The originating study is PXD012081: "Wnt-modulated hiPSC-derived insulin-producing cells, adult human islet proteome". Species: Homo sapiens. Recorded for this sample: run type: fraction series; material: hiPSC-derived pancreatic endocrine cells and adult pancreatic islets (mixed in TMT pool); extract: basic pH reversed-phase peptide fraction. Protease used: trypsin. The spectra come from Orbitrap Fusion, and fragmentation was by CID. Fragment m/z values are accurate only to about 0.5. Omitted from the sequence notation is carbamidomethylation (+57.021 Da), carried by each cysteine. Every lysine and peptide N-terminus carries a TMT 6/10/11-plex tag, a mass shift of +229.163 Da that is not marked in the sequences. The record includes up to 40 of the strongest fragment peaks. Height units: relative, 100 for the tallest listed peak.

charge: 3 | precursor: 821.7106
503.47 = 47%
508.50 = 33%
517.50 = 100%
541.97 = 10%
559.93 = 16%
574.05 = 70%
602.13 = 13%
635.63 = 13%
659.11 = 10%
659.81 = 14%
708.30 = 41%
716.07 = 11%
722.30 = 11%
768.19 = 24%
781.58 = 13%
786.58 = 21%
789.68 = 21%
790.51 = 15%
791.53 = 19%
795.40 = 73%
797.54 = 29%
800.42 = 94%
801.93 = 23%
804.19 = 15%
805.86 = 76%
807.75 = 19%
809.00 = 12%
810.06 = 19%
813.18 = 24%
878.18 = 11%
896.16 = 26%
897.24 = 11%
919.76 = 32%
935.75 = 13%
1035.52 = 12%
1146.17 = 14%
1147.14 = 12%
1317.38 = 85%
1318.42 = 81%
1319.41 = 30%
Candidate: EM[Oxidation]TDSSHIPVSDMVMYGYR (probable)
Mass error: -0.8 ppm
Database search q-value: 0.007
Source protein: Bifunctional polynucleotide phosphatase/kinase (PNKP, Q96T60)
Location: 465-483
Ion assignments:
ion	m/z
y11	1317.38
y11++	659.11
y12++	716.07
b4	722.30
b6	896.16
b8++	574.05
b6-H2O	878.18
b6 isotope	897.24
y11 isotope	1318.42